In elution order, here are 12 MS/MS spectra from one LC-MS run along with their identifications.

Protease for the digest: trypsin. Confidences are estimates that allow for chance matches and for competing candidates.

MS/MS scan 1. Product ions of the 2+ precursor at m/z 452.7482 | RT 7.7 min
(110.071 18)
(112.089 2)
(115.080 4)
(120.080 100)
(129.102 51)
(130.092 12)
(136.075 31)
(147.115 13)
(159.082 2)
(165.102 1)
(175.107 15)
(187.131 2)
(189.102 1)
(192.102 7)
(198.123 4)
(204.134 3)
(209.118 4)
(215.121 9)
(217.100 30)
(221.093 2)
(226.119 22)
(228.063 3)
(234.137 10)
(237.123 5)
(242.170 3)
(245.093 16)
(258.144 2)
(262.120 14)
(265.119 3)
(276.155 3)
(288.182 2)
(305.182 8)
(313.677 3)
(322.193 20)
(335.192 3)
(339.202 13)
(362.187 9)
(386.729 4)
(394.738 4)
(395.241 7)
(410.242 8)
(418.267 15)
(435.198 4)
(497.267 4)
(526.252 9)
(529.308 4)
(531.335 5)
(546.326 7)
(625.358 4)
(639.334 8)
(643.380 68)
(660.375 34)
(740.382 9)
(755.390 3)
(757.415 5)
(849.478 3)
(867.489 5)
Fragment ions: 120.080 immonium F | 643.380 y6+ | 129.102 y1-H2O+ | 226.119 PQ internal | 322.193 y6++ | 245.093 b2-NH3+ | 418.267 y4+ | 262.120 b2+ | 147.115 y1+ | 339.202 PQI internal | 740.382 b7-H2O+ | 410.242 PQIA internal | 305.182 y3+ | 546.326 y5+ | 757.415 y7+ | 198.123 PQ-CO internal | 625.358 y6-H2O+ | 313.677 y6-NH3++
ID: FNPQIASK - 99%
Bond coverage: 6 of 7 | Measured neutral mass: 903.482 Da

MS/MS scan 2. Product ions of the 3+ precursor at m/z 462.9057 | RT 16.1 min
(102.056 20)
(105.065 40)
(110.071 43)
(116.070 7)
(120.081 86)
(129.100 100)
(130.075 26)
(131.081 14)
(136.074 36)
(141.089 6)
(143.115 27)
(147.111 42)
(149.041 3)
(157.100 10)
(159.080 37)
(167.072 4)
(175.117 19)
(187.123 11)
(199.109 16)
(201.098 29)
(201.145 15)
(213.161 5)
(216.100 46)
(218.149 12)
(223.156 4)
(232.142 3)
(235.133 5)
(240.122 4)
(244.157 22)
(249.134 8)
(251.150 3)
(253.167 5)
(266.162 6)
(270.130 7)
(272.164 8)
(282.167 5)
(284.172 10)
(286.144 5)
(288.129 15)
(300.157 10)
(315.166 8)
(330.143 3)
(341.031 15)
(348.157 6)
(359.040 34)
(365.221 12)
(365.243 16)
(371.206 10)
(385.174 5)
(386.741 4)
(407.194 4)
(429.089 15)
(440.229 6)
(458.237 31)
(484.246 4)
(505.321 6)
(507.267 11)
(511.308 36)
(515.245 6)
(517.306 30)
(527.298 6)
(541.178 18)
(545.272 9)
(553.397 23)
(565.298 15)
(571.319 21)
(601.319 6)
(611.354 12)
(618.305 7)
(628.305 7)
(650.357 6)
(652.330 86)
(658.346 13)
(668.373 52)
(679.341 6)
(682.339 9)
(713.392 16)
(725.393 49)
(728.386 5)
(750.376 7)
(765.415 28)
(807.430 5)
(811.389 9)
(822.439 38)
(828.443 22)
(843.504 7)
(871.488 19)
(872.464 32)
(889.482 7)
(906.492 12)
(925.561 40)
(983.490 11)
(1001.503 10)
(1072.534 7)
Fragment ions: 120.081 immonium F | 668.373 y6+ | 725.393 y7+ | 216.100 b2+ | 110.071 immonium H | 147.111 y1+ | 872.464 y8+ | 458.237 y4+ | 571.319 y5+ | 102.056 immonium E | 983.490 y9-H2O+ | 1001.503 y9+ | 284.172 y2+ | 371.206 y3+ | 300.157 VAE internal | 315.166 b3+ | 1072.534 y10+ | 650.357 y6-H2O+ | 440.229 y4-H2O+ | 515.245 b5+ | 348.157 AEF internal | 266.162 y2-H2O+ | 330.143 AEF-H2O internal
ID: SQVAEFGPLSSHK - 99%
Bond coverage: 11 of 12 | Measured neutral mass: 1385.695 Da
Likely co-fragmented peptide: TGLSEAFAK (2+), giving 218.149 y2+ | 365.221 y3+ | 565.298 y5+ | 652.330 y6+ | 765.415 y7+ | 822.439 y8+

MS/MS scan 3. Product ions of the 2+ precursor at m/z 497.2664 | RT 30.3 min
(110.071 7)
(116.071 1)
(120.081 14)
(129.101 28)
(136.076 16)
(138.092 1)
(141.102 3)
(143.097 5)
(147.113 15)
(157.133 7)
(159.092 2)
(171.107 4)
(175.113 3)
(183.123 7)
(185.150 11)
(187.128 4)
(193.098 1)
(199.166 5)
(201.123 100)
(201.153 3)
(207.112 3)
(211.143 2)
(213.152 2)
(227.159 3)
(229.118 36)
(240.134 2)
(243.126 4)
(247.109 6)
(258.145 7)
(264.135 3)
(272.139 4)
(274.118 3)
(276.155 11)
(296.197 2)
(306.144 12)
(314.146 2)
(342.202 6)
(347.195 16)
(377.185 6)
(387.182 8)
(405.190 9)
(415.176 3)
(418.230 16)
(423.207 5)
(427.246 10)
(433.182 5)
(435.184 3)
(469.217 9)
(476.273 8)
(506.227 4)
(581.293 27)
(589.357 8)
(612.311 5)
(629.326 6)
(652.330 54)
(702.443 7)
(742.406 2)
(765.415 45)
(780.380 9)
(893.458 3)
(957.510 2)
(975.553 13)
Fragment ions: 201.123 a2+ | 652.330 y6+ | 765.415 y7+ | 229.118 b2+ | 129.101 y1-H2O+ | 581.293 y5+ | 347.195 y3+ | 136.076 immonium Y | 418.230 y4+ | 147.113 y1+ | 306.144 AYA internal | 276.155 y2+ | 258.145 y2-H2O+ | 377.185 AYAA internal | 342.202 b3+ | 629.326 b6-H2O+ | 435.184 YAAE internal
ID: DLLAYAAEK - 99%
Bond coverage: 7 of 8 | Measured neutral mass: 992.518 Da

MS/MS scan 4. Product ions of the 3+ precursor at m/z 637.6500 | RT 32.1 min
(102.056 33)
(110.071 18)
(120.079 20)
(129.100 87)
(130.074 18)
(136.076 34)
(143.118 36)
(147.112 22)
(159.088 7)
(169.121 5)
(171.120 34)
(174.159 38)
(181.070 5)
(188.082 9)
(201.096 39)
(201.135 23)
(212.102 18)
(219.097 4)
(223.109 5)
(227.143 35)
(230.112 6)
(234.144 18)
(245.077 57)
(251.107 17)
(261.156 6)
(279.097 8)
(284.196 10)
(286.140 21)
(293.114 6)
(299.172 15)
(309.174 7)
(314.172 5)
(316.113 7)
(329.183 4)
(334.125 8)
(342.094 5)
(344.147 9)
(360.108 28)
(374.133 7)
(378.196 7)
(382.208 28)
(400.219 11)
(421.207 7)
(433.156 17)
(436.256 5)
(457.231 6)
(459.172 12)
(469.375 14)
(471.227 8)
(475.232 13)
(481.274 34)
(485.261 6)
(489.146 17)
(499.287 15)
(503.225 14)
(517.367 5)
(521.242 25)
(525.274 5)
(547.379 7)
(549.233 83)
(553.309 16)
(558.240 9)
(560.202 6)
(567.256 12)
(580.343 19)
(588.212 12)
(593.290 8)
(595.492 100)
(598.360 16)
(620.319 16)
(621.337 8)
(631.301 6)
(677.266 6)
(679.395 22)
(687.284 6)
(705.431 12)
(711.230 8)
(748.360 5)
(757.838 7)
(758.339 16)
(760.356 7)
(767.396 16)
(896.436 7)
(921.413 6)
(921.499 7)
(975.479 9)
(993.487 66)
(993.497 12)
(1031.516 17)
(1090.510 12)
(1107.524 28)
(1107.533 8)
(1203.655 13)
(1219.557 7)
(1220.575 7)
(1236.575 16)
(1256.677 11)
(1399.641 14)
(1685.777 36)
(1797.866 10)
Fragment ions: 993.487 y8+ | 136.076 immonium Y | 102.056 immonium E | 147.112 y1+ | 120.079 immonium F | 234.144 y2+ | 620.319 y5+ | 767.396 y6+ | 1236.575 y10+ | 1399.641 y11+ | 1090.510 y9-NH3+ | 1797.866 y15+ | 284.196 b3+ | 975.479 y8-H2O+ | 1107.533 y9+ | 1219.557 y10-NH3+ | 896.436 y7+ | 757.838 y12++
ID: IIGLDYENPEFKEESK - 99%
Bond coverage: 12 of 15 | Measured neutral mass: 1909.928 Da

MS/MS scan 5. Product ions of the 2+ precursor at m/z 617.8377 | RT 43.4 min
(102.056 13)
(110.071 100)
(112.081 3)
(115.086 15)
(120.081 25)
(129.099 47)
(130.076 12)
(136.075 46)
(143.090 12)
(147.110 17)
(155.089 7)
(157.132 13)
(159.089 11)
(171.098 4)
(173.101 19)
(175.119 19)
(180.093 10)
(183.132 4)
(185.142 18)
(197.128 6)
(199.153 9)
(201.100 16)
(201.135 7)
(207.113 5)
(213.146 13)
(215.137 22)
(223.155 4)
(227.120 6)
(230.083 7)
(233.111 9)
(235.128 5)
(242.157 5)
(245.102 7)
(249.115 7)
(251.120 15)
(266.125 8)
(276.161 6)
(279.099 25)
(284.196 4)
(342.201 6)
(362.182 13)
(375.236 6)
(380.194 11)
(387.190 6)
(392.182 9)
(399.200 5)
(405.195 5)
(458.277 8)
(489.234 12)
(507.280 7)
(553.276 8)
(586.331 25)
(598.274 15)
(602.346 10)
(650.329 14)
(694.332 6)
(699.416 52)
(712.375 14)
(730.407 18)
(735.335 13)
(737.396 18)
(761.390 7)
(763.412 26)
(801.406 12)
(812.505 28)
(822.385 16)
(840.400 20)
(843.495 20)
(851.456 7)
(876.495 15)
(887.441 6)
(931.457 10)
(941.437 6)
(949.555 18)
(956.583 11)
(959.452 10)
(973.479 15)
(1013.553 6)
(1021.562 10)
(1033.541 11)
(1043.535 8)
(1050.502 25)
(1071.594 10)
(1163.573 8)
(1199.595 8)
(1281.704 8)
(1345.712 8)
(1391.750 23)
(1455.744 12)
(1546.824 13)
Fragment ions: 136.075 immonium Y | 279.099 b2+ | 843.495 y7+ | 730.407 y6+ | 147.110 y1+ | 956.583 y8+ | 1071.594 y9+ | 602.346 y5+ | 392.182 b3+ | 761.390 b6+
ID: YDLLQQDVLK - 90%
Bond coverage: 7 of 9 | Measured neutral mass: 1233.661 Da

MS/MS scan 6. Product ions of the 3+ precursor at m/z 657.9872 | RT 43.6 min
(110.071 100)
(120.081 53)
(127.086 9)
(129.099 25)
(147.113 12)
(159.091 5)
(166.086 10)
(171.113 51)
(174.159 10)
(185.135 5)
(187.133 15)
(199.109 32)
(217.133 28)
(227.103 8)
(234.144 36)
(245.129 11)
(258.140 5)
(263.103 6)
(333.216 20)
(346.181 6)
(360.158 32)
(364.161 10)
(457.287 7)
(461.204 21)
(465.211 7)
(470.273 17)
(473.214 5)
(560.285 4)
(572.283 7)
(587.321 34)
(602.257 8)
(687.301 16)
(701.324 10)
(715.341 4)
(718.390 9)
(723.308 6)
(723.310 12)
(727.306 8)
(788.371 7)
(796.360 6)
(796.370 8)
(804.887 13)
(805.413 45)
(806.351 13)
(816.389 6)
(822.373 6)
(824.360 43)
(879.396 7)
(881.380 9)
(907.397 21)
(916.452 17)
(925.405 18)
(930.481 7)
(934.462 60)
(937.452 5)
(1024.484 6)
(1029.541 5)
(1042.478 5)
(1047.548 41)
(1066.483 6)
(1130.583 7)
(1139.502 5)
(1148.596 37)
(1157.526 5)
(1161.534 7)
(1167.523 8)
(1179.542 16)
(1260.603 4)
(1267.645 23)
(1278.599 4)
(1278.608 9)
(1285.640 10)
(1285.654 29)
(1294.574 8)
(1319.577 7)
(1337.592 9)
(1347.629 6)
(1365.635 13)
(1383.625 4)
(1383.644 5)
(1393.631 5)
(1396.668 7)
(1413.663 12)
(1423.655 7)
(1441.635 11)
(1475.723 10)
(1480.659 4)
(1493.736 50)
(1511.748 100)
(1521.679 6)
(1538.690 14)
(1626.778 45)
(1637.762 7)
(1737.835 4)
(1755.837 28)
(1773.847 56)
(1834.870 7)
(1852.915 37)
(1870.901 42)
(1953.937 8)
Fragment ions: 110.071 immonium H | 1511.748 y13+ | 934.462 y8+ | 1773.847 y15+ | 120.081 immonium F | 171.113 a2+ | 1493.736 y13-H2O+ | 805.413 y7+ | 1626.778 y14+ | 824.360 b7+ | 1870.901 y16+ | 1047.548 y9+ | 1148.596 y10+ | 234.144 y2+ | 199.109 b2+ | 360.158 PFD internal | 1285.654 y11+ | 1755.837 y15-H2O+ | 217.133 PF-CO internal | 1267.645 y11-H2O+ | 907.397 b8-H2O+ | 461.204 b4+ | 333.216 y3+ | 925.405 b8+ | 916.452 y8-H2O+ | 470.273 y4+ | 687.301 b6+ | 806.351 b7-H2O+ | 804.887 y14-H2O++ | 147.113 y1+ | 723.310 PFDPEH internal | 245.129 PF internal | 364.161 PEH internal | 718.390 y6+ | 1337.592 b12-H2O+ | 227.103 PE internal | 1167.523 b10+ | 465.211 PEHT internal | 1130.583 y10-H2O+ | 346.181 b3+ | 796.360 a7+ | 263.103 FD internal | 473.214 STFH internal | 1029.541 y9-H2O+
ID: TPFDPEHTIESTFHVSK - 99%
Bond coverage: 14 of 16 | Measured neutral mass: 1970.940 Da

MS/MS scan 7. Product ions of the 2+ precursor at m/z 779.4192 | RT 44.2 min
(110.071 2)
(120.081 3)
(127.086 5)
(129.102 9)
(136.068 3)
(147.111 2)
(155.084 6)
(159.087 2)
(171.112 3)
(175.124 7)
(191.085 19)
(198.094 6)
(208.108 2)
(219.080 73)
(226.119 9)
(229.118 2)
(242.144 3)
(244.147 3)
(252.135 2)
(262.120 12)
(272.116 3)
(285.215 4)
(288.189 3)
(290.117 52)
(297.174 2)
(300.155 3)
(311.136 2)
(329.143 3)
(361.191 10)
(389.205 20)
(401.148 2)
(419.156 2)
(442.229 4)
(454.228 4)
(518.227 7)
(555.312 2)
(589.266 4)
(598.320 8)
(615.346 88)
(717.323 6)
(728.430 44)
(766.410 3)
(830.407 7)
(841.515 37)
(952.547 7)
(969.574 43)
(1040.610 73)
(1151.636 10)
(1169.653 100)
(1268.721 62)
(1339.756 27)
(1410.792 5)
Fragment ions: 1169.653 y10+ | 615.346 y5+ | 1040.610 y9+ | 219.080 b2+ | 1268.721 y11+ | 290.117 b3+ | 728.430 y6+ | 969.574 y8+ | 841.515 y7+ | 1339.756 y12+ | 191.085 a2+ | 262.120 a3+ | 1151.636 y10-H2O+ | 226.119 b3-CH4SO+ | 598.320 y5-NH3+ | 518.227 b5+ | 830.407 b8+ | 952.547 y8-NH3+ | 717.323 b7+ | 1410.792 y13+ | 589.266 b6+ | 442.229 EAQL internal | 454.228 b5-CH4SO+ | 329.143 EAQ internal | 300.155 AVE internal | 766.410 b8-CH4SO+ | 171.112 AV internal | 311.136 EAQ-H2O internal | 229.118 VE internal
ID: M[+15.9949]AAVEAQLLPETLR - 99%
Bond coverage: 9 of 13 | Measured neutral mass: 1556.824 Da

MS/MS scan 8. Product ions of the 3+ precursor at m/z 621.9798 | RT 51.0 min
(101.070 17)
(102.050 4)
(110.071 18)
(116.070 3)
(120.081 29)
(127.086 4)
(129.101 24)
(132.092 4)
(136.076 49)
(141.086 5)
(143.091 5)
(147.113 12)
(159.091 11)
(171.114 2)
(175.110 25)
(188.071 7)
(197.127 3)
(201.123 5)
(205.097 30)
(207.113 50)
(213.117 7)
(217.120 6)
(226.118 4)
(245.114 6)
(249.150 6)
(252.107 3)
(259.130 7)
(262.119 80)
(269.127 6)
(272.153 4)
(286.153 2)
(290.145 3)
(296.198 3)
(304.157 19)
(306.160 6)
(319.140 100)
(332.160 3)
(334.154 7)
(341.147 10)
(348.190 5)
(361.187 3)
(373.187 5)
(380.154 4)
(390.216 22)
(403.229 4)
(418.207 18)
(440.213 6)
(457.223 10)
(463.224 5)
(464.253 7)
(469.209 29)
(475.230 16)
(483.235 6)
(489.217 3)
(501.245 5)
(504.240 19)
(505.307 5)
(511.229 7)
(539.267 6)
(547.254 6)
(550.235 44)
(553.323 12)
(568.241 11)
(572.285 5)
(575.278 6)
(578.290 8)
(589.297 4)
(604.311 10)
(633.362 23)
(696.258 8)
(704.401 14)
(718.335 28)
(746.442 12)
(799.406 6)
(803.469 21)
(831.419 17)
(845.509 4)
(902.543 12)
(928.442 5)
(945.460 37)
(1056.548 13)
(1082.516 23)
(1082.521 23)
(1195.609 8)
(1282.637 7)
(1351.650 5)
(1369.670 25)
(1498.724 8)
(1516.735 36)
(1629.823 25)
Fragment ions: 207.113 a2+ | 136.076 immonium Y | 945.460 y8+ | 1516.735 y13+ | 120.081 immonium F | 718.335 y6+ | 1369.670 y12+ | 1629.823 y14+ | 1082.521 y9+ | 110.071 immonium H | 831.419 y7+ | 1195.609 y10+ | 1498.724 y13-H2O+ | 1282.637 y11+ | 928.442 y8-NH3+ | 1351.650 y12-H2O+ | 348.190 b3+ | 403.229 y3+ | 589.297 y10-H2O++ | 290.145 y2+
ID: AYIFSSLHNIGEELDR - 99%
Bond coverage: 11 of 15 | Measured neutral mass: 1862.918 Da

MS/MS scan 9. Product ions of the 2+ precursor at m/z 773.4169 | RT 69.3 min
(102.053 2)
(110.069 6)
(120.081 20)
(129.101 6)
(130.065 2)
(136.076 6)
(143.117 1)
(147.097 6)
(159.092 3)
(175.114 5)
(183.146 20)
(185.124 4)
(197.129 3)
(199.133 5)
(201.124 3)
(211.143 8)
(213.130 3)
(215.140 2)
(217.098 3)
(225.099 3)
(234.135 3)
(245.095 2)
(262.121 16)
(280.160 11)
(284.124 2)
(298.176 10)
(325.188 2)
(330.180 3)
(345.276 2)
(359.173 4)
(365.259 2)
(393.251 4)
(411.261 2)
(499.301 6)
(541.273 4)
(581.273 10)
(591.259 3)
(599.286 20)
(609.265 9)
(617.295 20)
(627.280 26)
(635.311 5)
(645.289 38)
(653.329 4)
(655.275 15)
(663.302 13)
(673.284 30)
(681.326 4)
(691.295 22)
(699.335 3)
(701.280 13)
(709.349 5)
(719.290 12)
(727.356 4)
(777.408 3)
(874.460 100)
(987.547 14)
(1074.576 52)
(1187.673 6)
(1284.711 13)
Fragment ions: 874.460 y8+ | 1074.576 y10+ | 120.081 immonium F | 262.121 b2+ | 987.547 y9+ | 1284.711 y12+ | 298.176 PIS internal | 499.301 y5+ | 1187.673 y11+ | 541.273 b5-H2O+ | 359.173 b3+ | 777.408 y7+ | 411.261 PISL internal | 325.188 NPI internal | 245.095 b2-NH3+
ID: FNPISLPMFPGGIR - 99%
Bond coverage: 7 of 13 | Measured neutral mass: 1544.819 Da

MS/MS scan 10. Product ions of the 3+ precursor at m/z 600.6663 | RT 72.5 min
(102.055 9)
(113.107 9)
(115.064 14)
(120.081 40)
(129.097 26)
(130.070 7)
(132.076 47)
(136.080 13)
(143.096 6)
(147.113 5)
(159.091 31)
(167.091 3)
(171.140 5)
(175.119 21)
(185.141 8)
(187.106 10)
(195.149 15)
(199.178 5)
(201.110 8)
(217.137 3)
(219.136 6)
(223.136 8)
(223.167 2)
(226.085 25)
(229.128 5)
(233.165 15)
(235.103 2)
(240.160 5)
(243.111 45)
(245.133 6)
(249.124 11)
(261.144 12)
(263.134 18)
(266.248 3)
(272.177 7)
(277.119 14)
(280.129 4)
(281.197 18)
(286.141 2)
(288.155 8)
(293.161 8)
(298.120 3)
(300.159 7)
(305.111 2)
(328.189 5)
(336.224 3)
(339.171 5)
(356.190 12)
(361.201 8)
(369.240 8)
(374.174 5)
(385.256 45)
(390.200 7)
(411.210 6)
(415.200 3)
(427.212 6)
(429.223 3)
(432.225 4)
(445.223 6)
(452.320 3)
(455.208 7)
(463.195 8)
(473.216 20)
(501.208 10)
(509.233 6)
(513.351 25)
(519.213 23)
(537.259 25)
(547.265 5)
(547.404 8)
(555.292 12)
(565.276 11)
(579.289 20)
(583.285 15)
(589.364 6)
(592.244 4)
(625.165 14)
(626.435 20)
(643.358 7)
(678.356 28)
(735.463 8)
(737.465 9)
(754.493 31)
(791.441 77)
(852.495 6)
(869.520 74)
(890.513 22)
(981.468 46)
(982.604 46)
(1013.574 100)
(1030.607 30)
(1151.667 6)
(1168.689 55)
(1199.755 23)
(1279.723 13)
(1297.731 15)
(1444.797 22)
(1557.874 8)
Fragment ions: 869.520 y7+ | 1168.689 y9+ | 982.604 y8+ | 385.256 y3+ | 243.111 b2+ | 120.081 immonium F | 754.493 y6+ | 159.091 immonium W | 513.351 y4+ | 226.085 b2-NH3+ | 1444.797 y11+ | 175.119 y1+ | 626.435 y5+ | 1297.731 y10+ | 1279.723 y10-H2O+ | 356.190 b3+ | 737.465 y6-NH3+ | 102.055 immonium E | 369.240 y6-NH3++ | 463.195 FEW internal | 1557.874 y12+ | 390.200 LFE internal | 852.495 y7-NH3+ | 1151.667 y9-NH3+ | 415.200 WLD internal | 452.320 LKPL internal
ID: NQLFEWLDQLKPLR - 99%
Bond coverage: 11 of 13 | Measured neutral mass: 1798.977 Da

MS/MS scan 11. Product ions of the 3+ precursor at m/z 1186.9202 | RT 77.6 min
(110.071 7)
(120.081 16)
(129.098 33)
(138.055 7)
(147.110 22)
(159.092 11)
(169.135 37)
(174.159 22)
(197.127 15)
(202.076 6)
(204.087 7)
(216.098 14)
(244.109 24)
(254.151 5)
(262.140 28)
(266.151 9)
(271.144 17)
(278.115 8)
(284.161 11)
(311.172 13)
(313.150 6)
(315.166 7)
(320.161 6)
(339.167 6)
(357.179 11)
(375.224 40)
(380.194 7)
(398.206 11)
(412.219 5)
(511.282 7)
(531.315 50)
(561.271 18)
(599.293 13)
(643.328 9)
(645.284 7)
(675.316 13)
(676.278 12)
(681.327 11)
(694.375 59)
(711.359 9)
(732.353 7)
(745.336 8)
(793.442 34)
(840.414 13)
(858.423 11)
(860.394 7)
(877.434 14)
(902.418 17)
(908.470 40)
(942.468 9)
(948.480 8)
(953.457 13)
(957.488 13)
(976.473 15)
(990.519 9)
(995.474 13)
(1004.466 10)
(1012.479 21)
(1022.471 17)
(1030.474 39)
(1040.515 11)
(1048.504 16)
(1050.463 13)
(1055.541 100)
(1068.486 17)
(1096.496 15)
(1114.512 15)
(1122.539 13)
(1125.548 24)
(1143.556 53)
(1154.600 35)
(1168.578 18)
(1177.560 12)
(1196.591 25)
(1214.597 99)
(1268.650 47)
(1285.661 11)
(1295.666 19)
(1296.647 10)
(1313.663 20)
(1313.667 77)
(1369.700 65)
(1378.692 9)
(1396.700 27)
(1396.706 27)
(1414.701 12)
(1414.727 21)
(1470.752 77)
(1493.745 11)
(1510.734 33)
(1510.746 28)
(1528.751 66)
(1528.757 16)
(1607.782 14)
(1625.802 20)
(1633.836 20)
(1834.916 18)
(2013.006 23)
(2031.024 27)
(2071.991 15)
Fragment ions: 1055.541 y9+ | 1214.597 b10+ | 1470.752 y13+ | 1369.700 y12+ | 694.375 y6+ | 1143.556 b9+ | 531.315 y5+ | 1268.650 y11+ | 908.470 y8+ | 375.224 y3+ | 1030.474 b8+ | 169.135 PV-CO internal | 1154.600 y10+ | 793.442 y7+ | 1510.746 b13-H2O+ | 262.140 y2+ | 2031.024 y18+ | 1396.700 b12-H2O+ | 1196.591 b10-H2O+ | 1125.548 b9-H2O+ | 2013.006 y18-H2O+ | 147.110 y1+ | 1012.479 b8-H2O+ | 1313.663 b11+ | 1625.802 b14+ | 1295.666 b11-H2O+ | 902.418 b7+ | 120.081 immonium F | 1528.757 b13+ | 197.127 PV internal | 2071.991 b18-NH3+ | 216.098 a2+ | 1607.782 b14-H2O+ | 311.172 NPV internal | 599.293 b10-NH3++ | 1414.701 b12+ | 357.179 b3+ | 1285.661 a11+ | 398.206 NPVS internal | 284.161 PVS internal | 1296.647 b11-NH3+ | 266.151 PVS-H2O internal | 278.115 NY internal | 110.071 immonium H | 315.166 VTN internal | 313.150 TNP internal | 339.167 b3-H2O+ | 320.161 VYG internal | 412.219 VTNP internal
ID: ENLFFNHQLAVTNPVSNYTTNVFDVYGVIDK - 99%
Bond coverage: 21 of 30 | Measured neutral mass: 3557.739 Da

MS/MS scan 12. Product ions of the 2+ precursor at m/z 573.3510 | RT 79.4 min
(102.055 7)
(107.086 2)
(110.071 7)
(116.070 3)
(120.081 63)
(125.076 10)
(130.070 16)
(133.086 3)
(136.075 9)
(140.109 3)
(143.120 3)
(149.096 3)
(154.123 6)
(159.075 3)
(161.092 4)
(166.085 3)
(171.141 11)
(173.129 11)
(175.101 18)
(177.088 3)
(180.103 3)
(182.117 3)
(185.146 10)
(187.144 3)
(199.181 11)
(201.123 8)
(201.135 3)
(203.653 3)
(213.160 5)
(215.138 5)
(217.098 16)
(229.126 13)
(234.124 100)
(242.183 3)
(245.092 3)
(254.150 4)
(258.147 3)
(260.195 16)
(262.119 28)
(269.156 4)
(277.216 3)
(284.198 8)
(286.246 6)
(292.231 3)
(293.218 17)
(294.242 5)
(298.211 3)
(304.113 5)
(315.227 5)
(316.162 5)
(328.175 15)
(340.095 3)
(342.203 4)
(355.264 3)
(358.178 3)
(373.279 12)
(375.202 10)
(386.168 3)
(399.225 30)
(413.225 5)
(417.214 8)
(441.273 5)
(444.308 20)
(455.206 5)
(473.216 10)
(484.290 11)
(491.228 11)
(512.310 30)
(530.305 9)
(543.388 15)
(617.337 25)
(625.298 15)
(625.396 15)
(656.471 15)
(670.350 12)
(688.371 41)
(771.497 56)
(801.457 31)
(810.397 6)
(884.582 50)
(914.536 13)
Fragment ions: 234.124 a2+ | 120.081 immonium F | 771.497 y7+ | 884.582 y8+ | 399.225 DLVA internal | 262.119 b2+ | 260.195 y2+ | 656.471 y6+ | 543.388 y5+ | 373.279 y3+ | 375.202 b3+ | 284.198 LVA internal | 441.273 IDLV internal | 342.203 IDL internal | 358.178 b3-NH3+ | 298.211 AIL internal | 245.092 b2-NH3+
ID: NFIDLVAILK - 99%
Bond coverage: 6 of 9 | Measured neutral mass: 1144.687 Da
Likely co-fragmented peptide: TSDLASIILLASLQNR (3+), giving 304.113 b3+ | 530.305 y4+ | 617.337 y5+ | 688.371 y6+ | 801.457 y7+ | 914.536 y8+